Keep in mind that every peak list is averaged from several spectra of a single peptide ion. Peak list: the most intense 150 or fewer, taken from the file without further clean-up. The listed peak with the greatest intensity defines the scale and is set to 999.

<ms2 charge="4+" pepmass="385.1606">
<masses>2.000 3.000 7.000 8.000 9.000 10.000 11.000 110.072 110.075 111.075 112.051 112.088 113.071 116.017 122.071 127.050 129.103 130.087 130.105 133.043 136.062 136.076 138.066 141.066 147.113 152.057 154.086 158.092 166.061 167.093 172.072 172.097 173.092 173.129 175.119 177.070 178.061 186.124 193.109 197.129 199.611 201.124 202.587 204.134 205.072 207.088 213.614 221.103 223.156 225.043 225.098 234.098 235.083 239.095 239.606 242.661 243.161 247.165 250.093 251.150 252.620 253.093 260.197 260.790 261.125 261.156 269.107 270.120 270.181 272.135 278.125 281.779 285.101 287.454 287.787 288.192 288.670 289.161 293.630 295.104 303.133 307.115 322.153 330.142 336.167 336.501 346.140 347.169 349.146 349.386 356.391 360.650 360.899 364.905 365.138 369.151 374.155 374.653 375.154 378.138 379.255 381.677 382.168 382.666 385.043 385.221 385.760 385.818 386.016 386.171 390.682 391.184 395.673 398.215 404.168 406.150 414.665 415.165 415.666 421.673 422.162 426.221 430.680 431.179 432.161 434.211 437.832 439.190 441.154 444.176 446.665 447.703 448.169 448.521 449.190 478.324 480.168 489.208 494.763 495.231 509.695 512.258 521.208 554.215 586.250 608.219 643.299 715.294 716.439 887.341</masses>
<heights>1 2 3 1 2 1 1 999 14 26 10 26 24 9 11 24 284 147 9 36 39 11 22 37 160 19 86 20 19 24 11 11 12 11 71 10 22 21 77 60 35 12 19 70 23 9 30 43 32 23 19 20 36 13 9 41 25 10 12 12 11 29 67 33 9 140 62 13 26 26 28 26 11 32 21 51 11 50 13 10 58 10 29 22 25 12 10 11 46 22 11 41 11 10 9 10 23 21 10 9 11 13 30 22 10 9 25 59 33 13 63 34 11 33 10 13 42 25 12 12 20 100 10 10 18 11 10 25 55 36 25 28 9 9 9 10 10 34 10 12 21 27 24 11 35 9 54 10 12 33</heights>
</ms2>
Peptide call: MGHGNM[Oxidation]NHMNHGGK
Confidence in the match: 0.80
Not ruled out: M[Oxidation]GHGNMNHMNHGGK [0.15]
The site of the modification is ambiguous.
Ions assigned, assuming the first: y1 147.113; y2 204.134; y3 261.156; y4 398.215; y4^2 199.611; y5 512.258; y6 643.299; y6^2 322.153; y7^2 390.682; y7^3 260.790; y8^2 447.703; b8^2 448.169; y1-H2O 129.103; y1-NH3 130.087; y2-H2O 186.124; y5-NH3 495.231; y7-NH3^2 382.168; y8-NH3^2 439.190; b4-H2O 365.138; b5-NH3 480.168; internal GN 172.072; internal HM 269.107; imm H 110.072; imm H iso1 111.075; y1-H2O iso1 130.105; y7^3 iso1 261.125; y7-NH3^2 iso1 382.666; y7^2 iso1 391.184

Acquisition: organism=Escherichia coli. How were the ions fragmented? By HCD.